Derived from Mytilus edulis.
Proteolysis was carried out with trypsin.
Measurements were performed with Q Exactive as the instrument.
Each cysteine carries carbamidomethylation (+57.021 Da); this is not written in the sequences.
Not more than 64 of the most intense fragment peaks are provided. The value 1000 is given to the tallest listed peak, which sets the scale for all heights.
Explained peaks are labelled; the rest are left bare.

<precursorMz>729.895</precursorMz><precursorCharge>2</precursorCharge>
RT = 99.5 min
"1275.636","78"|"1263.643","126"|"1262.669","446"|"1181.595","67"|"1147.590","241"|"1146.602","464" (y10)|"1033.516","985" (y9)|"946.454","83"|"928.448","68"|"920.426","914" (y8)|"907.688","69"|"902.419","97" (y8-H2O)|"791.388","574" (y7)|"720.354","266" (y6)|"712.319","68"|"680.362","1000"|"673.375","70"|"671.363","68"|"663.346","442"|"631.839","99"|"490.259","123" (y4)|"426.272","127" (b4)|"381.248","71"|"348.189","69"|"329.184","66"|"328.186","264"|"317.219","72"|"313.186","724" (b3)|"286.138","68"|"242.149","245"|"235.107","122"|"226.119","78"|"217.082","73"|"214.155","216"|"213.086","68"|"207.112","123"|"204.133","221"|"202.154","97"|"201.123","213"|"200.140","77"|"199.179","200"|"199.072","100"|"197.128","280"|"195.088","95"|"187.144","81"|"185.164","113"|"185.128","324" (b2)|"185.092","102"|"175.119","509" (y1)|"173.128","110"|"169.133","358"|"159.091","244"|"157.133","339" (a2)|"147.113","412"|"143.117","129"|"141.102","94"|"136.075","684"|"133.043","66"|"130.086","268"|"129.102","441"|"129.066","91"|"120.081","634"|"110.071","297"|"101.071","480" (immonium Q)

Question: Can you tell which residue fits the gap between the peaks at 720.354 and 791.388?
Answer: Peak-to-peak difference 71.034; matches alanine (A), residue mass 71.037.

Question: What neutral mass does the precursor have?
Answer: 1457.775 Da, i.e. (m/z − 1.00728) × 2.

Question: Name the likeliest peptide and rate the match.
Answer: ALQILEATESIDR
P(correct): 99%
Other possibilities: nothing close

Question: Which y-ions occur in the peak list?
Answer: y1, y4, y6, y7, y8, y9 and y10.

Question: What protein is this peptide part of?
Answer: Rho family-interacting cell polarization regulator 1 (MEDL_67238, A0A8S3VF79), residues 1010 to 1022.

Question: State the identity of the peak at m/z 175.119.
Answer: That peak, m/z 175.119, is y1: the last residue (R), charge 1+.

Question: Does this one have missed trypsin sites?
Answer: None were missed.